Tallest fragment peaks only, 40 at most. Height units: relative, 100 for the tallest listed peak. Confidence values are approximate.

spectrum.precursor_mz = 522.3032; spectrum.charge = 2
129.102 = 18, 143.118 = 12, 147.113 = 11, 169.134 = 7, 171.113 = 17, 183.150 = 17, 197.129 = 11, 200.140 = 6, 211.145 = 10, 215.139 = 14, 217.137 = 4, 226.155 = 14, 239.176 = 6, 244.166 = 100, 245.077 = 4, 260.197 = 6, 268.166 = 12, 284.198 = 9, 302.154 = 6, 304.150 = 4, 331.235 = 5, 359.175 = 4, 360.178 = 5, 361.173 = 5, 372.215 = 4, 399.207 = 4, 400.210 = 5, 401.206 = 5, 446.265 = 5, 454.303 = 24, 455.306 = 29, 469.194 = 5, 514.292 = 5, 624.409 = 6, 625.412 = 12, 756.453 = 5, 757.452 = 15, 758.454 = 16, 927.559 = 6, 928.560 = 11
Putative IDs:
* ELEDLIAKI	probable
Elemental formula: C47H82N10O16 | Theoretical neutral mass: 1042.5910 Da | Share of listed intensity explained: 7% | Bond coverage: 2 of 8 | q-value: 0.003 | Species: Fusobacterium nucleatum
Fragment annotation:
129.102 = 18 (?), 143.118 = 12 (?), 147.113 = 11 (?), 169.134 = 7 (?), 171.113 = 17 (?), 183.150 = 17 (?), 197.129 = 11 (?), 200.140 = 6 (?), 211.145 = 10 (?), 215.139 = 14 (a2), 217.137 = 4 (?), 226.155 = 14 (?), 239.176 = 6 (?), 244.166 = 100 (?), 245.077 = 4 (?), 260.197 = 6 (y2), 268.166 = 12 (?), 284.198 = 9 (?), 302.154 = 6 (?), 304.150 = 4 (?), 331.235 = 5 (y3), 359.175 = 4 (?), 360.178 = 5 (?), 361.173 = 5 (?), 372.215 = 4 (?), 399.207 = 4 (?), 400.210 = 5 (?), 401.206 = 5 (?), 446.265 = 5 (?), 454.303 = 24 (?), 455.306 = 29 (?), 469.194 = 5 (b4-H2O), 514.292 = 5 (?), 624.409 = 6 (?), 625.412 = 12 (?), 756.453 = 5 (?), 757.452 = 15 (?), 758.454 = 16 (?), 927.559 = 6 (?), 928.560 = 11 (?)

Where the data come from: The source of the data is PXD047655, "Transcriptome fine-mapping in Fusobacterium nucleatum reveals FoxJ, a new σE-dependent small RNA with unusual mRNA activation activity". The sample analysed here came from Fusobacterium nucleatum subsp. nucleatum ATCC 23726. Experimental condition: strain: ATCC 23726; material: cells; genome: NZ_CP028109.1. The protease used was trypsin. Instrument = Orbitrap Fusion; fragmentation = HCD.